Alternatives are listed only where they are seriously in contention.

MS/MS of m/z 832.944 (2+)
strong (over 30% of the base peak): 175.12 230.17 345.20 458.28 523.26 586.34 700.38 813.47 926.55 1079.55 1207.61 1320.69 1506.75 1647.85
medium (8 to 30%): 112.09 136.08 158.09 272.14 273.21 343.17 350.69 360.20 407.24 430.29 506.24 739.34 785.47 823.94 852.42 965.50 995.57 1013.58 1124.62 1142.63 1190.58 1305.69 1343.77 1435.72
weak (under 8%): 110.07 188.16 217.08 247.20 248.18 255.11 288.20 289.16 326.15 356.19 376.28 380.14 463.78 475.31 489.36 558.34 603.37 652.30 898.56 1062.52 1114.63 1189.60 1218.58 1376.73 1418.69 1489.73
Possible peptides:
* [TMT6plex]-DIQNLLSEYANR: secure, 99%
Chemical formula: C69[13C]4H118N19[15N]O24; Calculated mass: 1663.8732 Da; Intensity explained: 81%; Source protein: Sensor protein kinase WalK (walK, Q7A305); Precursor neutral mass: 1663.873 Da
Peaks accounted for: 175.12: y1, 289.16: y2, 360.20: y3, 523.26: y4, 652.30: y5, 739.34: y6, 852.42: y7, 965.50: y8, 1079.55: y9, 1207.61: y10, 1320.69: y11, 345.20: b1, 458.28: b2, 586.34: b3, 700.38: b4, 813.47: b5, 926.55: b6, 1013.58: b7, 1142.63: b8, 1305.69: b9, 1376.73: b10, 158.09: y1-NH3, 272.14: y2-NH3, 343.17: y3-NH3, 506.24: y4-NH3, 1062.52: y9-NH3, 1189.60: y10-H2O, 1190.58: y10-NH3, 995.57: b7-H2O, 1124.62: b8-H2O, 430.29: a2, 558.34: a3, 785.47: a5, 898.56: a6, 1114.63: a8, 823.94: p-H2O 2+, 217.08: internal SE, 356.19: internal IQN, 380.14: internal SEY, 112.09: immonium R-NH3, 136.08: immonium Y, 230.17: cleaved tag

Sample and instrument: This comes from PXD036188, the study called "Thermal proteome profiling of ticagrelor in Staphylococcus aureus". Sample organism: Staphylococcus aureus. The sample: tmt mix: ticagrelor doses and temperatures (2D thermal proteome profiling). The peptides come from proteins digested with trypsin. Acquisition was done on Q Exactive.